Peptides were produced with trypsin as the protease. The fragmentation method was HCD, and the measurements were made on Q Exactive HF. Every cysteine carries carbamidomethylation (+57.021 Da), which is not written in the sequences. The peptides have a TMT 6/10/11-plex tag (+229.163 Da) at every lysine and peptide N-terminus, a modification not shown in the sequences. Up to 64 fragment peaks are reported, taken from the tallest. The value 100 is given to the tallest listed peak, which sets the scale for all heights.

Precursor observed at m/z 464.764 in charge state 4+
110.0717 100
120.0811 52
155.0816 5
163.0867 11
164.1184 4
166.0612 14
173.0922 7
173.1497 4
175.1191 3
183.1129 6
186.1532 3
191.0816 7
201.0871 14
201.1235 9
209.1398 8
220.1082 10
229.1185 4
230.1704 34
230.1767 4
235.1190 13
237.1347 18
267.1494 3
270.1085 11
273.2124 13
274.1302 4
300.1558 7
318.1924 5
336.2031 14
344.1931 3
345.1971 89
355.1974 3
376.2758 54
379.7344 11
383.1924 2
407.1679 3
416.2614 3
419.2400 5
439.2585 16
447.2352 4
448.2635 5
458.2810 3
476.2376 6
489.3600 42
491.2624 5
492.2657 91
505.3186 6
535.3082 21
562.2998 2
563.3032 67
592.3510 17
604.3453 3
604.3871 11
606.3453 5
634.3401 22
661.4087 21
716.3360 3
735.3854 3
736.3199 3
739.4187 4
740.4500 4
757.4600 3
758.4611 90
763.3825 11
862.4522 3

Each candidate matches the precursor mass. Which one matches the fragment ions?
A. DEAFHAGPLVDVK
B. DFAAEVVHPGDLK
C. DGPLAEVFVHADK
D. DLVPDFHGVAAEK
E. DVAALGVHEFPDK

Final answer: B, DFAAEVVHPGDLK.

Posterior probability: 0.99
Assignments: 110.07 = imm. H; 120.08 = imm. F; 155.08 = int(PG); 173.09 = int(AE-CO); 201.09 = int(AE); 201.12 = int(EV-CO); 209.14 = int(VH-CO); 229.12 = int(EV); 230.17 = intact tag; 235.12 = int(HP); 237.13 = int(VH); 270.11 = int(PGD); 300.16 = int(AEV); 336.20 = int(VVH); 345.20 = b1; 376.28 = y1; 379.73 = y5++; 383.19 = int(PGDL); 407.17 = int(HPGD); 439.26 = y6-H2O++; 448.26 = y6++; 489.36 = y2; 492.27 = b2; 535.31 = a3; 563.30 = b3; 604.39 = y3; 606.35 = a4; 634.34 = b4; 661.41 = y4; 735.39 = a5; 740.45 = y5-H2O; 758.46 = y5; 763.38 = b5; 862.45 = b6